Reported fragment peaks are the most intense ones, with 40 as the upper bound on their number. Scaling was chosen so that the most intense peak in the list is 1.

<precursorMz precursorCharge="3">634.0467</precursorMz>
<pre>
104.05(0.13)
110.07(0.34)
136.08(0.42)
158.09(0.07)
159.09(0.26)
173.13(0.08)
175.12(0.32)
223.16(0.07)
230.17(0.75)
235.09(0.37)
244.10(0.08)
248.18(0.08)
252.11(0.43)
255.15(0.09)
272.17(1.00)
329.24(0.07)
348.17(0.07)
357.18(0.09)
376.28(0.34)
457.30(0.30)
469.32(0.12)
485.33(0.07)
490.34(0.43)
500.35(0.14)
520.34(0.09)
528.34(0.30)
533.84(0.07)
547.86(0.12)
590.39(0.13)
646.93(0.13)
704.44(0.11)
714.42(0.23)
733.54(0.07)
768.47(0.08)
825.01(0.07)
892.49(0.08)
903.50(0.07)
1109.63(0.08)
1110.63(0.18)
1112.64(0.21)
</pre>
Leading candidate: NHLQDILEGFK[TMT6plex]K[TMT6plex] [high, 99%]
Mods: a TMT 6/10/11-plex tag on K11 and a TMT 6/10/11-plex tag on K12 | Error: +10.5 ppm | Intensity explained: 39% | Bond coverage: 9 of 11
Fragment annotation:
110.07,immonium H
230.17,cleaved tag
235.09,b2-NH3
252.11,b2
348.17,b3-NH3
357.18,int LQD
376.28,y1
469.32,y4++
533.84,y5++
590.39,y6++
646.93,y7++
704.44,y8++
733.54,y2
768.47,y9++
825.01,y10++

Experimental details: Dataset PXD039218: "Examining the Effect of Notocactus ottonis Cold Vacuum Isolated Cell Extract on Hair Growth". Skin proteins extracted, FASP trypsin digestion, TMT 10-plex labelling, basic pH reversed-phase stage-tip fractionation into 12 fractions, LC-MS/MS on Q Exactive. The enzyme used for digestion was trypsin. Fragmentation by HCD; spectra measured on Q Exactive.